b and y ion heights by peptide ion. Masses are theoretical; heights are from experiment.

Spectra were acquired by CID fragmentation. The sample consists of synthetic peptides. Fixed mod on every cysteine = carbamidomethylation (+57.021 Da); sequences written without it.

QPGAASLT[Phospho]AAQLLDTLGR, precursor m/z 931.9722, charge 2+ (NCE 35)
561.2991, 999 <y5>
986.5629, 969 <y9>
787.4672, 829 <y7>
915.5258, 759 <y8>
674.3832, 719 <y6>
1057.6000, 500 <y10>
446.2722, 400 <y4>
1238.6140, 340 <y11>
819.4166, 250 <y16++>
1438.7301, 230 <y13>
867.9429, 210 <y17++>
1351.6981, 160 <y12>
345.2245, 130 <y3>
512.2463, 100 <b6>
625.3304, 100 <b7>
1302.6454, 90 <b13>
755.3873, 80 <y14++>
1076.4772, 80 <b11>
1637.8258, 80 <y16>
676.3527, 70 <y12++>
877.3815, 70 <b9>
1509.7672, 50 <y14>
425.2143, 40 <b5>
1189.5613, 40 <b12>
1417.6722, 40 <b14>
529.3036, 30 <y10++>
719.8687, 30 <y13++>
948.4186, 30 <b10>
619.8107, 20 <y11++>
806.3444, 20 <b8>
1688.8254, 20 <b17>
354.1772, 10 <b4>
1518.7200, 10 <b15>
1580.8043, 10 <y15>
1631.8041, 10 <b16>

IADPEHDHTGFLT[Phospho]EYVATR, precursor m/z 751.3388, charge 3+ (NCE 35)
609.3355, 999 <y5>
618.7867, 779 <y10++>
610.7702, 579 <b11++>
667.3122, 559 <b12++>
928.4042, 559 <y15++>
976.9305, 460 <y16++>
738.3781, 380 <y6>
822.3405, 320 <b14++>
446.2722, 270 <y4>
903.8722, 270 <b15++>
919.3921, 270 <y7>
347.2037, 260 <y3>
300.1554, 190 <b3>
663.3097, 190 <b6>
915.3955, 180 <b8>
953.4064, 170 <b16++>
863.8829, 160 <y14++>
508.7253, 150 <b9++>
669.3105, 130 <y11++>
1034.4440, 130 <y17++>
1069.9625, 120 <y18++>
458.2014, 100 <b8++>
276.1666, 80 <y2>
537.2360, 80 <b10++>
590.2759, 80 <y9++>
778.3366, 80 <b7>
526.2507, 60 <b5>
795.3534, 60 <y13++>
988.9249, 60 <b17++>
1016.4432, 60 <b9>
1032.4762, 60 <y8>
1039.4487, 60 <b18++>
1236.5660, 60 <y10>
1073.4647, 40 <b10>
1220.5331, 40 <b11>
369.6927, 30 <y6++>
397.2082, 30 <b4>
757.8192, 30 <b13++>
1179.5446, 30 <y9>
1474.6726, 30 <y12>
389.6719, 20 <b7++>
460.1997, 20 <y7++>
1333.6172, 20 <b12>
1337.6138, 20 <y11>
332.1585, 10 <b6++>

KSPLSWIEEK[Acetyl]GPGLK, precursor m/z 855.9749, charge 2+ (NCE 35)
748.4114, 999 <y13++>
1012.5673, 839 <y9>
899.4833, 819 <y8>
1285.6787, 819 <y11>
1198.6466, 779 <y10>
1495.8156, 509 <y13>
770.4407, 470 <y7>
641.3981, 420 <y6>
791.9274, 410 <y14++>
471.2926, 400 <y5>
726.3801, 340 <b13++>
1240.6572, 290 <b10>
812.4665, 270 <b7>
414.2711, 190 <y4>
782.9221, 180 <b14++>
1070.5516, 180 <b9>
941.5091, 160 <b8>
1582.8475, 160 <y14>
699.3824, 140 <b6>
1297.6787, 140 <b11>
1564.8369, 130 <b14>
1398.7627, 90 <y12>
513.3031, 70 <b5>
385.7240, 50 <y7++>
426.2711, 50 <b4>
643.3430, 50 <y11++>
697.8694, 50 <b12++>
699.8850, 50 <y12++>
406.7369, 40 <b7++>
1451.7529, 40 <b13>
599.8270, 30 <y10++>
317.2183, 20 <y3>
450.2453, 20 <y8++>
649.3430, 20 <b11++>
260.1969, 10 <y2>
620.8323, 10 <b10++>
1394.7314, 10 <b12>

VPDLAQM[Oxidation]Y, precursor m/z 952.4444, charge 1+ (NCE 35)
771.3705, 999 <b7>
624.3351, 839 <b6>
853.3760, 350 <y7>
496.2766, 220 <b5>
457.1751, 180 <y3>
641.2963, 160 <y5>
528.2123, 130 <y4>
329.1166, 110 <y2>
425.2395, 90 <b4>
312.1554, 40 <b3>
756.3232, 40 <y6>

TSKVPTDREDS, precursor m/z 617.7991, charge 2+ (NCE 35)
819.3479, 999 <y7>
416.2504, 350 <b4>
565.2778, 170 <b10++>
918.4163, 150 <y8>
523.7593, 130 <y9++>
317.1819, 70 <b3>
506.2205, 40 <y4>
567.2753, 30 <y10++>
507.7644, 20 <b9++>
729.3777, 20 <b7>

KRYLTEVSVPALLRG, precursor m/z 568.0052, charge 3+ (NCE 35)
626.3984, 999 <y6>
538.8086, 559 <b9++>
627.8745, 340 <y12++>
529.3456, 290 <y5>
313.7029, 240 <y6++>
489.2744, 170 <b8++>
520.8086, 130 <y10++>
445.7584, 110 <b7++>
1076.6099, 110 <b9>
458.3085, 70 <y4>
812.4988, 70 <y8>
725.4669, 40 <y7>
363.2371, 30 <y7++>
791.4410, 30 <b6>
890.5094, 30 <b7>
977.5414, 30 <b8>
345.2245, 20 <y3>
396.2242, 20 <b6++>
456.2873, 20 <y9++>
622.8535, 20 <b11++>
662.3984, 20 <b5>
679.3956, 20 <b12++>
448.2667, 10 <b3>
587.3350, 10 <b10++>
735.9376, 10 <b13++>

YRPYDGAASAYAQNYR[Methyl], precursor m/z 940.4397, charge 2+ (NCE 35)
1185.5647, 999 <y11>
695.3148, 779 <b5>
1560.7078, 220 <y14>
986.4690, 60 <y8>
1300.5917, 60 <y12>
320.1717, 50 <b2>
899.4370, 50 <y7>
1057.5061, 50 <y9>
1215.5430, 50 <b11>
780.8575, 40 <y14++>
1052.4796, 40 <b10>
665.3365, 30 <y5>
828.3999, 30 <y6>
894.4105, 30 <b8>
1286.5801, 30 <b12>
1414.6385, 30 <b13>
1528.6815, 30 <b14>
1691.7449, 30 <b15>
580.2878, 20 <b4>
1128.5432, 20 <y10>
707.8229, 10 <b13++>
752.3362, 10 <b6>
823.3734, 10 <b7>
846.3761, 10 <b15++>
858.9081, 10 <y15++>
981.4424, 10 <b9>

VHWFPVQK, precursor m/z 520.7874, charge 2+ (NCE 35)
804.4403, 999 <y6>
237.1346, 539 <b2>
471.2926, 539 <y4>
618.3610, 230 <y5>
423.2139, 210 <b3>
570.2823, 60 <b4>
894.4621, 50 <b7>
766.4035, 30 <b6>
275.1714, 20 <y2>
334.1712, 20 <b5++>
447.7347, 10 <b7++>

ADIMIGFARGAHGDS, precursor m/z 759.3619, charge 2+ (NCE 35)
706.8406, 999 <b14++>
974.4438, 909 <y10>
666.3299, 519 <y13++>
975.5081, 460 <b9>
1103.5667, 370 <b11>
620.8164, 320 <b12++>
1087.5280, 240 <y11>
609.7878, 210 <y12++>
544.2800, 200 <b5>
649.3271, 200 <b13++>
917.4224, 190 <y9>
770.3540, 150 <y8>
431.1959, 140 <b4>
699.3169, 140 <y7>
300.1554, 130 <b3>
415.1572, 120 <y4>
543.2158, 100 <y6>
723.8433, 70 <y14++>
1218.5684, 70 <y12>
601.3014, 60 <b6>
488.2577, 40 <b9++>
516.7684, 40 <b10++>
1032.5295, 30 <b10>
385.6806, 20 <y8++>
486.1943, 20 <y5>
487.7256, 20 <y10++>
748.3698, 20 <b7>
819.4069, 20 <b8>
1240.6255, 20 <b12>
459.2148, 10 <y9++>
552.2869, 10 <b11++>

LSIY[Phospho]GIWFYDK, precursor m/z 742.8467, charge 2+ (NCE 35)
642.7886, 999 <y9++>
758.3508, 470 <y5>
928.4564, 360 <y7>
1171.4860, 360 <y8>
572.2715, 310 <y4>
686.3047, 240 <y10++>
557.2371, 150 <b4>
727.3426, 150 <b6>
425.2031, 140 <y3>
1284.5701, 90 <y9>
913.4219, 80 <b7>
871.4349, 60 <y6>
262.1397, 50 <y2>
614.2585, 50 <b5>
1060.4904, 50 <b8>
1223.5537, 50 <b9>
1338.5806, 50 <b10>
586.2466, 30 <y8++>
1371.6021, 20 <y10>
314.2074, 10 <b3>

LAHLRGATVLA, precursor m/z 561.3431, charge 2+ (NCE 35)
516.8193, 999 <b10++>
460.2773, 659 <b9++>
469.2825, 240 <y9++>
919.5472, 220 <b9>
410.7430, 80 <b8++>
719.4311, 50 <b7>
820.4788, 50 <b8>
203.1390, 40 <y2>
800.4988, 40 <y8>
687.4148, 30 <y7>
322.1874, 20 <b3>
403.2551, 20 <y4>
504.8011, 20 <y10++>
531.3137, 20 <y6>
591.3726, 20 <b5>
435.2714, 10 <b4>
937.5578, 10 <y9>

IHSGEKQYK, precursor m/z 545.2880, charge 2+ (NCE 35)
839.4258, 999 <y7>
488.7460, 559 <y8++>
251.1503, 440 <b2>
752.3937, 190 <y6>
943.4632, 110 <b8>
438.2347, 100 <y3>
524.2463, 100 <b5>
566.3297, 100 <y4>
338.1823, 70 <b3>
472.2352, 70 <b8++>
420.2165, 40 <y7++>
652.3413, 40 <b6>
310.1761, 30 <y2>
780.3999, 30 <b7>
390.7036, 20 <b7++>
695.3723, 20 <y5>
283.6685, 10 <y4++>
395.2037, 10 <b4>